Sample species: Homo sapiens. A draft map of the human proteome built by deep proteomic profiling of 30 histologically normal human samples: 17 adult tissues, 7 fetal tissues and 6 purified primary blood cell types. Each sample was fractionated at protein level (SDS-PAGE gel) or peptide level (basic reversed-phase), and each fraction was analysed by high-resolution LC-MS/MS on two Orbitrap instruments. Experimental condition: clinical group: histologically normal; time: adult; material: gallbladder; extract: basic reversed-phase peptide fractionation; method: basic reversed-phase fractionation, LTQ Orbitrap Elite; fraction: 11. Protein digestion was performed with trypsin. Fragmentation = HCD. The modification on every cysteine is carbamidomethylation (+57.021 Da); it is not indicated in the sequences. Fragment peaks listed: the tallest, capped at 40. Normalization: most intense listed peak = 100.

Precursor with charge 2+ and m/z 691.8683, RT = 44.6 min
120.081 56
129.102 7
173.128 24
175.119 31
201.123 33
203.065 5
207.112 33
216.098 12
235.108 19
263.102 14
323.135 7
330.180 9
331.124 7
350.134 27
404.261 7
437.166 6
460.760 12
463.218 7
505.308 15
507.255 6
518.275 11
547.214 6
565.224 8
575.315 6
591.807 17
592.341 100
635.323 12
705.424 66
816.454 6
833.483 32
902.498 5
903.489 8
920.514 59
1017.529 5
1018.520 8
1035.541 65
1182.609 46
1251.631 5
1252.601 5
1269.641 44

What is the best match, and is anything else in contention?
1. ISFDSQISTTKR 99%

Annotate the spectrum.
120.081 Imm-F, 173.128 a2, 175.119 y1, 201.123 b2, 203.065 int DS, 207.112 int SF-CO, 216.098 int SQ, 235.108 int SF, 263.102 int FD, 330.180 b3-H2O, 331.124 int DSQ, 350.134 int SFD, 404.261 y3, 437.166 int SFDS, 460.760 y8^2, 463.218 b4, 505.308 y4, 518.275 y9^2, 575.315 y5-NH3, 591.807 y10^2, 592.341 y5, 635.323 y11^2, 705.424 y6, 816.454 y7-NH3, 833.483 y7, 902.498 y8-H2O, 903.489 y8-NH3, 920.514 y8, 1017.529 y9-H2O, 1018.520 y9-NH3, 1035.541 y9, 1182.609 y10, 1251.631 y11-H2O, 1269.641 y11

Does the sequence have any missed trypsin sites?
1; cleavage was missed after K11.

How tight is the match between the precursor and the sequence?
By calculation the m/z is 691.8673, which means an error of +1.4 ppm.

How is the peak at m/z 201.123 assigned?
The peak at m/z 201.123 is b2: the first 2 residues (IS), charge 1+.